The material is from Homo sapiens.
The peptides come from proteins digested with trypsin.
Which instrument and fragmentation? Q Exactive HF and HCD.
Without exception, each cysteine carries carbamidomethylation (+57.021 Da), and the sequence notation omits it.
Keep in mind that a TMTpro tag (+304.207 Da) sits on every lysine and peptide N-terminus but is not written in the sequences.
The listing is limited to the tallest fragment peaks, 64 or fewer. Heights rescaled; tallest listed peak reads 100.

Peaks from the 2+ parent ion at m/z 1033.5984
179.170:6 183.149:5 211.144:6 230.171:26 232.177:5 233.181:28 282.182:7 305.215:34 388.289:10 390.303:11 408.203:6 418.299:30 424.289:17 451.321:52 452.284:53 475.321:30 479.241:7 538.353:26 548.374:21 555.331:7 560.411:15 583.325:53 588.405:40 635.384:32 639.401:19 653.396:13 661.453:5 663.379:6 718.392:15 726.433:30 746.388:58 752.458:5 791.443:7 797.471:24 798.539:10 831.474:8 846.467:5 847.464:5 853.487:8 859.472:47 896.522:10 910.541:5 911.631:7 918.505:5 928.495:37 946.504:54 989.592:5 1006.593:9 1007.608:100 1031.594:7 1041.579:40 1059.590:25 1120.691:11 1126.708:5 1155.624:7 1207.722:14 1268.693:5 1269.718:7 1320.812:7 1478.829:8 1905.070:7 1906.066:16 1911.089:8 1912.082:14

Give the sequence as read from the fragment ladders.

Precursor m/z 1033.5984, charge 2+, neutral mass 2065.182 Da.

In the y series, reading runs from the C-terminus and begins at water plus a proton (19.018):
y1 451.321: +432.303 = K(+304.21)
y2 538.353: +87.032 = S
y3 639.401: +101.048 = T
y4 726.433: +87.032 = S
y5 797.471: +71.038 = A
y7 1007.608: +210.137 = a gap that could be L/I + P
y8 1120.691: +113.083 = L/I
y9 1207.722: +87.031 = S
y10 1320.812: +113.090 = L/I
From the last y ion to the intact peptide (MH+): 745.38 = residues left unassigned

We read the b series from the N-terminus, starting from a proton (1.007):
b1 452.284: +451.277 = F with the terminal +304.21
b2 583.325: +131.041 = M
b3 746.388: +163.063 = Y
b4 859.472: +113.084 = L/I
b5 946.504: +87.032 = S
b6 1059.590: +113.086 = L/I
b8 1269.718: +210.128 = a gap that could be L/I + P

Reading, N- to C-terminus: FMYLSL[210.128]ASTSK (unresolved stretches are given as masses). L = Leu or Ile.

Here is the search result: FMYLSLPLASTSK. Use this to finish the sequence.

Gap 210.128 -> PL (210.137)
Its calculated mass is 2065.178 Da, and the precursor gives 2065.182.

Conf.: confident, 99%
Interpreted peaks: y7 (1007.608), b3 (746.388), b5 (946.504), b2 (583.325), b1 (452.284), y1 (451.321), b4 (859.472), b6-H2O (1041.579), b5-H2O (928.495), tag ion (305.215), y4 (726.433), y2 (538.353), b6 (1059.590), y5 (797.471), y3 (639.401), a1 (424.289), a3 (718.392), y9 (1207.722), y8 (1120.691), a4 (831.474), a6 (1031.594), b8 (1269.718), y10 (1320.812), a2 (555.331), internal PLA (282.182), internal LP (211.144), internal LP-CO (183.149), a5 (918.505), y7-H2O (989.592)